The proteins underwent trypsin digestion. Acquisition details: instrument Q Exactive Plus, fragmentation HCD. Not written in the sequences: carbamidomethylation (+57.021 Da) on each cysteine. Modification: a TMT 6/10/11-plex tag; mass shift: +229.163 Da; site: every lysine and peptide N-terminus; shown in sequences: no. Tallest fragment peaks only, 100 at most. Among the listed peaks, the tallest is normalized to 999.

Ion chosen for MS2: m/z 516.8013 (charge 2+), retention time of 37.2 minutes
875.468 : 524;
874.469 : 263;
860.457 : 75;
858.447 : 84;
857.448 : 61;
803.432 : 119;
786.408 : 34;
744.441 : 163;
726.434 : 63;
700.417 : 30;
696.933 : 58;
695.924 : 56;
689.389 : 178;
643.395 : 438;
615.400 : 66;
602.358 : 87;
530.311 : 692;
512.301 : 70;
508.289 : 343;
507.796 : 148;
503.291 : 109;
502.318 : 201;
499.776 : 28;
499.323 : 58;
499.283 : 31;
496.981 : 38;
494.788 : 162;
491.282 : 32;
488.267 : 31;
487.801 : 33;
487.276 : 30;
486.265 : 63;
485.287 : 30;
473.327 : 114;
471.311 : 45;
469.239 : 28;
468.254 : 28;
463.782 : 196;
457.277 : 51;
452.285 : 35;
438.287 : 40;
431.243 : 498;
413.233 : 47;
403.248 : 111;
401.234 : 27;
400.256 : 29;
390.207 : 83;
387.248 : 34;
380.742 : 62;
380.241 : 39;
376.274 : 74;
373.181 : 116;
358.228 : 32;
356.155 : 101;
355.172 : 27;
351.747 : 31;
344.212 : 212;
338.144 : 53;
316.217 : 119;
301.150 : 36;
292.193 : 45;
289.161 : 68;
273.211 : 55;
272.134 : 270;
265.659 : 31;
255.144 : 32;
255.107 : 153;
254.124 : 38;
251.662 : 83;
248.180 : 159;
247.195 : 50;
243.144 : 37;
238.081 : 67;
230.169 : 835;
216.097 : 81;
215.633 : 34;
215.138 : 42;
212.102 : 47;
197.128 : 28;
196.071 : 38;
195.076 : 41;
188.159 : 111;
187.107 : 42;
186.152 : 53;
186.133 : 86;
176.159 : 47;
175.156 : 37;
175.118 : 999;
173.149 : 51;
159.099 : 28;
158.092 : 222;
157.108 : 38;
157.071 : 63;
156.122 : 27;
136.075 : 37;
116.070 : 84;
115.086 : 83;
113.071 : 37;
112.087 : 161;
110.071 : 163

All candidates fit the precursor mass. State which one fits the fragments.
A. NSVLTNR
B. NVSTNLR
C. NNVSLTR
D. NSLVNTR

A, which is NSVLTNR.

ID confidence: 99%
Annotation:
y1	175.12
cleaved tag	230.17
b3	530.31
b2	431.24
b4	643.40
precursor-NH3++	508.29
y2-NH3	272.13
y1-NH3	158.09
b1	344.21
a3	502.32
y6	689.39
b5	744.44
Imm-R-NH3	112.09
precursor-H2O++	507.80
a1	316.22
y3-NH3	373.18
a2	403.25
y4	503.29
y5	602.36
y3	390.21
internal-TN	216.10
b3-H2O	512.30
y2	289.16
a4	615.40
y4-NH3	486.27
b5-H2O	726.43
b2-H2O	413.23
internal-LT	215.14
internal-SV	187.11
y1-H2O	157.11
y4-H2O++	243.14
internal-LT-H2O	197.13
internal-SVLT	401.23